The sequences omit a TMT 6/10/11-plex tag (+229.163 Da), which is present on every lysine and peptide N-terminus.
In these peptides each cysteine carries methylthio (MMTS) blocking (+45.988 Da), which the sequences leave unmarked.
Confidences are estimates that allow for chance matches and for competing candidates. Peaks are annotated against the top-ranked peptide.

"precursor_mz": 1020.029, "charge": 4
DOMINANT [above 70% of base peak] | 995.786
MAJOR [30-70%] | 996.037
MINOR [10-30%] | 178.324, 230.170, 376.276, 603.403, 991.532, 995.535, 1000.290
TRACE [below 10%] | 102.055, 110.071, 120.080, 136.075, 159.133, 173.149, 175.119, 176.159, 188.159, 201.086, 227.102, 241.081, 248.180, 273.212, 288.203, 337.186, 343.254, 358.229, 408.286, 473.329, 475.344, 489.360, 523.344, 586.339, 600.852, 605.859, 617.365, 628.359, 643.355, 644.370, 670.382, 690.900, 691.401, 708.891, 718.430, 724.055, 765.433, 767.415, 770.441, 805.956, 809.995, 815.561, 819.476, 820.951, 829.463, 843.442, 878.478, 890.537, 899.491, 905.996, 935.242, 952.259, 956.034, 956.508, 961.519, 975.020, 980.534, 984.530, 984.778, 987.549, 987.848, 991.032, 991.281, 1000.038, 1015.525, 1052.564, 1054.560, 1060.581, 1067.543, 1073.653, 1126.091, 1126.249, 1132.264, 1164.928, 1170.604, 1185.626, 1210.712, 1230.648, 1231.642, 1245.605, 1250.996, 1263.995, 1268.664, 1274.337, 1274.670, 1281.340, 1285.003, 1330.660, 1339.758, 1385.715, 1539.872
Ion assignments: 175.119 y1 +R, 288.203 y2 +L, 815.561 y5 +GKI, 408.286 y5 2+, 1073.653 y7 +EE, 1210.712 y8 +H, 605.859 y8 2+, 1339.758 y9 +E, 670.382 y9 2+, 1539.872 y11 +SL, 770.441 y11 2+, 805.956 y12 2+ +A, 905.996 y14 2+ +AE, 358.229 b1 +Q, 586.339 b3 +ID, 843.442 b5 +QE, 600.852 b6 2+ +K, 644.370 b7 2+ +S, 708.891 b8 2+ +E, 765.433 b9 2+ +L, 829.463 b10 2+ +Q, 961.519 y15-H2O 2+, 1126.091 y18-H3PO4 2+, 820.951 b10-NH3 2+, 899.491 b12-H3PO4 2+, 956.034 b13-H3PO4 2+, 995.535 precursor-H3PO4 4+, 1015.525 precursor-H2O 4+, 102.055 immonium E, 110.071 immonium H, 230.170 cleaved tag, 995.786 precursor-H3PO4 4+ isotope, 996.037 precursor-H3PO4 4+ 2nd isotope
Potential peptides:
- QIDQEKSELQAS[Phospho]LEEAEASLEHEEGKILR | firm
Elemental formula: C163[13C]12H290N42[15N]3O63P; Theoretical neutral mass: 4076.0923 Da; Explained intensity: 58%; Bonds covered: 17 of 28; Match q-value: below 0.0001; Protein's organism: Mus musculus; Order taken from the database: I2-D3, Q4-E5, A11-E15, A16-E17, S19-L20, G25-I27

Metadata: Organism: Mus musculus. The sample: strain: C57BL/6J; material: quadriceps muscle; extract: TiO2 phosphopeptide enrichment (acetyl-lysine flow-through); sex: female; mixed groups: young, aged, aged + Corylin, pooled reference. The enzyme used for digestion was trypsin. Instrument used: Orbitrap Fusion Lumos.